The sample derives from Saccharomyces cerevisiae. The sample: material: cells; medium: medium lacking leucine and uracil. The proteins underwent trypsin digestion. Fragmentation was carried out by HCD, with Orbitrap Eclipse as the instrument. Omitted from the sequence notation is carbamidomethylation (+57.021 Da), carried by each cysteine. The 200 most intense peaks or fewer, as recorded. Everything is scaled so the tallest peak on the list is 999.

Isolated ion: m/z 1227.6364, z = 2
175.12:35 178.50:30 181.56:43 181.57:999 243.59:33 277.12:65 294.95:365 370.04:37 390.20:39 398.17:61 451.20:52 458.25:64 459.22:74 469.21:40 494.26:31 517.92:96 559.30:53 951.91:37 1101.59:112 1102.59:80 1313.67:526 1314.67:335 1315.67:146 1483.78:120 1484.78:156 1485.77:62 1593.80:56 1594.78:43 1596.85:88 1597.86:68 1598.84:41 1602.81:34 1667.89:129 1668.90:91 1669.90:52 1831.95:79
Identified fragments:
- 175.12: y1 +R
- 458.25: y3 +PW
- 559.30: y4 +T
- 1101.59: y8
- 1313.67: y10 +PD
- 1483.78: y11 +K(ac)
- 1596.85: y12 +L
- 1667.89: y13 +A
- 277.12: b2 +FE
- 390.20: b3 +L
- 459.22: b4-18
- 398.17: int(SFY)
- 469.21: int(SFYA)
- 1102.59: y8+i
- 1314.67: y10+i
- 1315.67: y10+2i
- 1484.78: y11+i
- 1485.77: y11+2i
- 1597.86: y12+i
- 1668.90: y13+i
- 1669.90: y13+2i
Peptide: FELSFYALK(ac)PDVK(ac)CITPWR 0.90
Modifications: acetylation on K9 and acetylation on K13; Molecular formula: C117H172N26O30S; Theoretical neutral mass: 2453.2453 Da; Precursor error: +5.3 ppm; Matched intensity: 55%; Backbone bonds with an ion: 10 of 18; Source protein: Argininosuccinate synthase (ARG1, P22768); Location: 127-145; Protein's organism: Saccharomyces cerevisiae; Observed mass: 2453.258 Da; Stretches of unproven order: F1-E2, S4-Y6, P10-D11, V12-I15, P17-W18